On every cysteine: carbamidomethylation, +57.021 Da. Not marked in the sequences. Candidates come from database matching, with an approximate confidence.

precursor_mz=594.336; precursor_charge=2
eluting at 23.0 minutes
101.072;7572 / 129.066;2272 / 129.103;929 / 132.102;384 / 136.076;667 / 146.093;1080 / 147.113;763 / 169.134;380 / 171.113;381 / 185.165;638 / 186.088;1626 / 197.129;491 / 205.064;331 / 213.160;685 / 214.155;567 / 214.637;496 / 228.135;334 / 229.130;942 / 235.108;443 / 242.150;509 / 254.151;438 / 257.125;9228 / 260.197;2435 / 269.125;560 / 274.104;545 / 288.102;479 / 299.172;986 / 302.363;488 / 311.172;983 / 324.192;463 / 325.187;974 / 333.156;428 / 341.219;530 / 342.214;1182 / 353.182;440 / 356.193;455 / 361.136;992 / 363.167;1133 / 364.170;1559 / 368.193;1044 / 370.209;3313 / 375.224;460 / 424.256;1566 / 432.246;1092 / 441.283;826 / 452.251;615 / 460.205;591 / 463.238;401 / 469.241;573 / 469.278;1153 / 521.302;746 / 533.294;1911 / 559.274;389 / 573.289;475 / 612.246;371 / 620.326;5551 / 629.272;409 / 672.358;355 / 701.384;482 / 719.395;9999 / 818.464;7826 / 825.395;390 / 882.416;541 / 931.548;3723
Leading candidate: AGQLVVSTGDLK
Confidence: 99%
Modifications: none
Explained intensity: 78%
Precursor neutral mass: 1186.657 Da
Residues the ladder does not order: A1-G2
Ion assignments: {"a2": 101.072, "b2": 129.066, "y1-H2O": 129.103, "y1": 147.113, "int LV-CO": 185.165, "int GQ": 186.088, "int LV": 213.160, "int QL-CO": 214.155, "a3": 229.130, "int QL": 242.150, "b3": 257.125, "y2": 260.197, "int TGD": 274.104, "int GQL": 299.172, "int QLV": 341.219, "a4": 342.214, "b4-NH3": 353.182, "int STGD": 361.136, "b4": 370.209, "y3": 375.224, "y4": 432.246, "a5": 441.283, "b5-NH3": 452.251, "b5": 469.278, "y10-H2O++": 521.302, "y5": 533.294, "y6": 620.326, "y7-H2O": 701.384, "y7": 719.395, "y8": 818.464, "y9": 931.548}

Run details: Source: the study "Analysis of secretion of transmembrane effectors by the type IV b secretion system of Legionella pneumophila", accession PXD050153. The sample derives from Legionella pneumophila. Proteins were subjected to digestion with trypsin. Fragment spectra were generated by HCD and measured on Q Exactive.